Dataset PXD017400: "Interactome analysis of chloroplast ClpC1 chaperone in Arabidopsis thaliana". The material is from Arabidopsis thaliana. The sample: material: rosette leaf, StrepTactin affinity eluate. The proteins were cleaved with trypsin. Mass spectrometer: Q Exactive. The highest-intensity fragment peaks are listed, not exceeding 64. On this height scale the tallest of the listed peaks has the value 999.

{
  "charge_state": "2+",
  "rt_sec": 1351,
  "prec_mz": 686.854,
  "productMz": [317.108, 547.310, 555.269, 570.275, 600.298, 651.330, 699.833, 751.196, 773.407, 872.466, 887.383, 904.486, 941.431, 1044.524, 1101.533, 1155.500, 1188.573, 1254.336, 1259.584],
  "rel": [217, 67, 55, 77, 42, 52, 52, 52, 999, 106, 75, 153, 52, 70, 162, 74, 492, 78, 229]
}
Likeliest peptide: IASGD[Carbamidomethyl]VPETIEGK
Confidence: probable
Mods: carbamidomethylation on D5 | Monoisotopic mass: 1371.6882 Da | Intensity explained: 72% | Bonds covered: 6 of 12 | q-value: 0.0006 | Observed mass: 1371.693 Da
Peak labels:
* 317.108 = SGD[Carbamidomethyl] internal
* 547.310 = y(5)
* 570.275 = PETIE internal
* 600.298 = b(6)
* 773.407 = y(7)
* 872.466 = y(8)
* 1044.524 = y(9)
* 1101.533 = y(10)
* 1188.573 = y(11)